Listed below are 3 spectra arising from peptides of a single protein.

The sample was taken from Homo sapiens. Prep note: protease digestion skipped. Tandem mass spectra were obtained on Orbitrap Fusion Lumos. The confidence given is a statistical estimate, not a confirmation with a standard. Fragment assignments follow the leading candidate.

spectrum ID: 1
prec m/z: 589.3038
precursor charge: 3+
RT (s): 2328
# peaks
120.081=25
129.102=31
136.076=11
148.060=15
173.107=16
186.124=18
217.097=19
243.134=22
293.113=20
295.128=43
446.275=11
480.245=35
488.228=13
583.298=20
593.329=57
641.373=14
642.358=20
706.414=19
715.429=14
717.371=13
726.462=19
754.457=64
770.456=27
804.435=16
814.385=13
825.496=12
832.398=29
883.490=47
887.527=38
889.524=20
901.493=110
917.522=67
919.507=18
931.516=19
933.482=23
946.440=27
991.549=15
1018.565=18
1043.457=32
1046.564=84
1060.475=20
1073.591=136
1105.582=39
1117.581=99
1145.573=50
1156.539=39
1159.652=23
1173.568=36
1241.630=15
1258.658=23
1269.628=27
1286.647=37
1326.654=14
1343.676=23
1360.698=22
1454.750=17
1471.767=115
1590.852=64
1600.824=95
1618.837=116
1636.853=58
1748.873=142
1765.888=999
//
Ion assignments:
* 148.060 = y1 +E
* 295.128 = y2 +F
* 480.245 = y4 +GK
* 593.329 = y5 +L
* 706.414 = y6 +L
* 1636.853 = y14
* 488.228 = b4
* 717.371 = b6 +TK
* 832.398 = b7 +D
* 946.440 = b8 +N
* 1060.475 = b9 +N
* 1173.568 = b10 +L
* 1286.647 = b11 +L
* 1343.676 = b12 +G
* 1471.767 = b13 +K
* 1618.837 = b14 +F
* 814.385 = b7-18
* 1043.457 = b9-17
* 1156.539 = b10-17
* 1269.628 = b11-17
* 1326.654 = b12-17
* 1454.750 = b13-17
* 1600.824 = b14-18
* 1145.573 = a10
* 1258.658 = a11
* 583.298 = precursor-18^3
* 1765.888 = precursor
* 446.275 = internal-LGKF
* 120.081 = imm. F
Best hit: ERAMTKDNNLLGKFE
Posterior probability: 99%

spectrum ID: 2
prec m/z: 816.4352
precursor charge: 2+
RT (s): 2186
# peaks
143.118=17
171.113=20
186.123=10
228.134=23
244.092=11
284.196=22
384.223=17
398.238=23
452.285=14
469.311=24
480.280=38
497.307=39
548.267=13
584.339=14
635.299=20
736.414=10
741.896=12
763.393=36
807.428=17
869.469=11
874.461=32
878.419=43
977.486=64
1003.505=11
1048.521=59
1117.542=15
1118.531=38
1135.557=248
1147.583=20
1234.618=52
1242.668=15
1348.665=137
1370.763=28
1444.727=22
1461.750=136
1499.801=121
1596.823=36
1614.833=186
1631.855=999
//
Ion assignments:
* 548.267 = y5
* 635.299 = y6 +S
* 763.393 = y7 +K
* 878.419 = y8 +D
* 977.486 = y9 +V
* 1048.521 = y10 +A
* 1135.557 = y11 +S
* 1234.618 = y12 +V
* 1348.665 = y13 +N
* 1461.750 = y14 +L
* 171.113 = b2 +GI
* 284.196 = b3 +L
* 398.238 = b4 +N
* 497.307 = b5 +V
* 584.339 = b6 +S
* 869.469 = b9 +AVD
* 1242.668 = b13
* 1370.763 = b14 +K
* 1499.801 = b15 +E
* 244.092 = y2-18
* 1117.542 = y11-18
* 1118.531 = y11-17
* 1444.727 = y14-17
* 480.280 = b5-17
* 741.896 = b15-17^2
* 143.118 = a2
* 469.311 = a5
* 807.428 = precursor-18^2
* 1631.855 = precursor
* 186.123 = internal-GK
* 228.134 = internal-LN
Best hit: GILNVSAVDKSTGKEN
Posterior probability: 99%

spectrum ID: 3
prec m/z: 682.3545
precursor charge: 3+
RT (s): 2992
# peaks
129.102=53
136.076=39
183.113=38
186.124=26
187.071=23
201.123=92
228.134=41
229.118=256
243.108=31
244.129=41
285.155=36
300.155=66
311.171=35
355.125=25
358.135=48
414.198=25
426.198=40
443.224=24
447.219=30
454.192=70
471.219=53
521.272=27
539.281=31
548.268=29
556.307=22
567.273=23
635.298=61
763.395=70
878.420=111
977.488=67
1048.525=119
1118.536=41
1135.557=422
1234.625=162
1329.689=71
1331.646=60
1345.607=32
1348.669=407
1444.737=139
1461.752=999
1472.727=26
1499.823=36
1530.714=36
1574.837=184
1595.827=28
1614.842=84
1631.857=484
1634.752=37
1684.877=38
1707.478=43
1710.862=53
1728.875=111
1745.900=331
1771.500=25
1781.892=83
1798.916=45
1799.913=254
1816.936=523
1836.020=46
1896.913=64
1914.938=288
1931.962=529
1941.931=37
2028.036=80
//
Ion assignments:
* 447.219 = y4
* 548.268 = y5 +T
* 635.298 = y6 +S
* 763.395 = y7 +K
* 878.420 = y8 +D
* 977.488 = y9 +V
* 1048.525 = y10 +A
* 1135.557 = y11 +S
* 1234.625 = y12 +V
* 1348.669 = y13 +N
* 1461.752 = y14 +L
* 1574.837 = y15 +I
* 1631.857 = y16 +G
* 1745.900 = y17 +N
* 1816.936 = y18 +A
* 1931.962 = y19 +D
* 229.118 = b2 +ID
* 300.155 = b3 +A
* 414.198 = b4 +N
* 471.219 = b5 +G
* 1118.536 = y11-17
* 1331.646 = y13-17
* 1444.737 = y14-17
* 1614.842 = y16-17
* 1728.875 = y17-17
* 1798.916 = y18-18
* 1799.913 = y18-17
* 1914.938 = y19-17
* 454.192 = b5-17
* 567.273 = b6-17
* 201.123 = a2
* 443.224 = a5
* 186.124 = internal-GK
* 187.071 = internal-DA
* 228.134 = internal-LN
* 243.108 = internal-ANG
* 244.129 = internal-DK
* 285.155 = internal-NGI
* 358.135 = internal-DANG
Best hit: IDANGILNVSAVDKSTGKEN
Posterior probability: 99%

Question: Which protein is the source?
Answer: Heat shock cognate 71 kDa protein (HSPA8, P11142).

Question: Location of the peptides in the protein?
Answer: ERAMTKDNNLLGKFE (446-460), IDANGILNVSAVDKSTGKEN (480-499), GILNVSAVDKSTGKEN (484-499).

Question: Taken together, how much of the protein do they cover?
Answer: Residues covered: 35; residues in the protein: 646; coverage: 5%.